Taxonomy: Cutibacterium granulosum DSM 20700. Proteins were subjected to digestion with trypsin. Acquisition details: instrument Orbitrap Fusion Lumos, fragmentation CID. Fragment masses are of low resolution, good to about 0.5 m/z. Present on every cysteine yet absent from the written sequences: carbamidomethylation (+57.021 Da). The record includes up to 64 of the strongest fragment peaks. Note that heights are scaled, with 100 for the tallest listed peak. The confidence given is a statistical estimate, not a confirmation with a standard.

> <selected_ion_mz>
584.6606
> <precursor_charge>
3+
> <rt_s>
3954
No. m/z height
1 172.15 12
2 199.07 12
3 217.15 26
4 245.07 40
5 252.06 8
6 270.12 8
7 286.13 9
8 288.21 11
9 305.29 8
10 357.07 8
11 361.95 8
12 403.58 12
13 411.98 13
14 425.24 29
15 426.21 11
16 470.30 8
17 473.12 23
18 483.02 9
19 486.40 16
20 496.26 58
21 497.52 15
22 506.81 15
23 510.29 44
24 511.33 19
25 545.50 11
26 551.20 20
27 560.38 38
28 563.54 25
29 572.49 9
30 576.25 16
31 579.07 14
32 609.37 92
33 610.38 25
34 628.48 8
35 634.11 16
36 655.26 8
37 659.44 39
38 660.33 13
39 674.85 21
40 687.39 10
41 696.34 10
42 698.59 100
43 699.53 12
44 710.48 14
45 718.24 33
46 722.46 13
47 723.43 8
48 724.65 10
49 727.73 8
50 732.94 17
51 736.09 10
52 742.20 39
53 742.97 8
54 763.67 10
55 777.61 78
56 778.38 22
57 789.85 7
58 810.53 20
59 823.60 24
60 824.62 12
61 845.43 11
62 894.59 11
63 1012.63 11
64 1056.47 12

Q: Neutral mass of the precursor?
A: With 1.00728 as the proton mass, (m/z − 1.00728) × 3 = 1750.960 Da.

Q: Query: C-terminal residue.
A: Arginine (R).

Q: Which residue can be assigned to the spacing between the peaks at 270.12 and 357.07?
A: The spacing of 86.95 matches serine (S), whose residue mass is 87.03.

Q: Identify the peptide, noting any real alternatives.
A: TPASETASLATILAHLR [confident, 99%]

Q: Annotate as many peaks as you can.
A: {"698.59": "y13++", "609.37": "y5", "777.61": "y15++", "496.26": "y4", "742.20": "y14++", "425.24": "y3", "610.38": "y5 M+1", "823.60": "y7", "732.94": "b15++ or y14-H2O++", "634.11": "y12++", "506.81": "b11-H2O++", "722.46": "y6", "824.62": "y7 M+1", "199.07": "b2", "288.21": "y2", "894.59": "y8", "426.21": "y3 M+1", "572.49": "b12++", "270.12": "b3", "361.95": "y6++", "305.29": "y5++", "357.07": "b4", "655.26": "b14-H2O++", "789.85": "b16++"}

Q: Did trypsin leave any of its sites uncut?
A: It has none.

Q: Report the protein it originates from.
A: Probable replication restart protein PriA (priA, A0A9X5LUY1), residues 677 to 693.

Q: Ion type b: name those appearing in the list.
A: b2, b3, b4, b12 and b16.

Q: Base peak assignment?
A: The peak at m/z 698.59 is assigned to y13++, which represents the last 13 residues (ETASLATILAHLR), charge 2+.